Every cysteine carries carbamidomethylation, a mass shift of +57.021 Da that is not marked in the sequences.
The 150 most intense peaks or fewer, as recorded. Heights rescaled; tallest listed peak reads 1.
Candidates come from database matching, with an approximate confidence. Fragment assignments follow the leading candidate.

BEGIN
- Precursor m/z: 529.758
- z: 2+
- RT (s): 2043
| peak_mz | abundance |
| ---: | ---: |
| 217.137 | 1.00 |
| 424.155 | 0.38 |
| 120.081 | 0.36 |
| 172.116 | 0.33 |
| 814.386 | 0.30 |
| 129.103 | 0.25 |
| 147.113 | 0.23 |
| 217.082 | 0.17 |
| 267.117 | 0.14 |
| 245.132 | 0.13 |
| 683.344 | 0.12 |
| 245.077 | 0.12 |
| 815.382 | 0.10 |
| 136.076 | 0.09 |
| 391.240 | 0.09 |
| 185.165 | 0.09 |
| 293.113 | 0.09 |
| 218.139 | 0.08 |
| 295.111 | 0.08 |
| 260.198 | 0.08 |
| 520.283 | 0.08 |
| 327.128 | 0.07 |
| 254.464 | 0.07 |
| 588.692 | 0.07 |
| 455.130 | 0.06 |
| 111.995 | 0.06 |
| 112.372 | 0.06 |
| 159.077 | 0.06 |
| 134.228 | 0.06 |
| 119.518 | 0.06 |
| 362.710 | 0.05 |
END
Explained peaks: y_1 at 147.113, y_2 at 260.198, y_3 at 391.240, y_4 at 520.283, y_5 at 683.344, y_6 at 814.386, b_2 at 245.132, y_1-H2O at 129.103, a_2 at 217.137, internal-MY-CO at 267.117, internal-YE at 293.113, internal-MY at 295.111, internal-MYE at 424.155, immonium Y at 136.076, a_2 isotope at 218.139, y_6 isotope at 815.382
Candidates:
#1 MIMYEMIK (confidence 0.99)
Modifications: none; Elemental formula: C47H79N9O12S3; Calculated mass: 1057.5010 Da; Explained intensity: 66%; Cleavages seen: 6 of 7

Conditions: Conditions of this sample: organism: Plasmodium falciparum. Cleaved with trypsin. Dissociation method: HCD.